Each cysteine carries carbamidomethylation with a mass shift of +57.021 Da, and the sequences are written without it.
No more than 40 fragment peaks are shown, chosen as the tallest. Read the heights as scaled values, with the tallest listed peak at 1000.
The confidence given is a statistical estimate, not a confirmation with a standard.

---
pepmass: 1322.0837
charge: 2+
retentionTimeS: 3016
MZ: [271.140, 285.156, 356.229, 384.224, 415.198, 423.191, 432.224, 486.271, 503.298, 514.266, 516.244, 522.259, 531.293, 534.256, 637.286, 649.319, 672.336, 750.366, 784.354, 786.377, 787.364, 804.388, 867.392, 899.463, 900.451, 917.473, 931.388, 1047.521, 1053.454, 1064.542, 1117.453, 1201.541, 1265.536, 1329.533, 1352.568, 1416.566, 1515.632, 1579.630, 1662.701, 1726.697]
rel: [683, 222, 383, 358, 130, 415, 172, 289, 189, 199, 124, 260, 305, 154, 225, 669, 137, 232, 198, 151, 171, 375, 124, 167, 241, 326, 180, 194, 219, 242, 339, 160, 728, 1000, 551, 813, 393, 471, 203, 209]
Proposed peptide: VGNLFSADLFYSPDGEM(+15.99)FDVM(+15.99)EK
Confidence: very high
Other possibilities: none found
Modified residues: oxidation on M17 and oxidation on M21; Molecular formula: C118H171N25O40S2; Calculated mass: 2642.1557 Da; Bond coverage: 14 of 22; Observed mass: 2642.153 Da; Order taken from the database: V1-N3, S6-D8, P13-D14, G15-E16, M21-K23
Fragment assignments:
y11: 1329.533
y12: 1416.566
y11-CH4SO: 1265.536
b3: 271.140
y12-CH4SO: 1352.568
y13: 1579.630
y3: 423.191
y13-CH4SO: 1515.632
a4: 356.229
b8: 804.388
b4: 384.224
y9: 1117.453
b9: 917.473
b5: 531.293
y4: 522.259
b10: 1064.542
b9-NH3: 900.451
y5: 637.286
GNL internal: 285.156
y9-CH4SO: 1053.454
y14: 1726.697
y14-CH4SO: 1662.701
b5-NH3: 514.266
y6: 784.354
b10-NH3: 1047.521
a5: 503.298
y7: 931.388
GNLF internal: 432.224
b8-NH3: 787.364
b9-H2O: 899.463
b8-H2O: 786.377
b7-NH3: 672.336
y7-CH4SO: 867.392

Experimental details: Proteins were digested with trypsin. MS/MS on Orbitrap Exploris 480, fragmentation by HCD.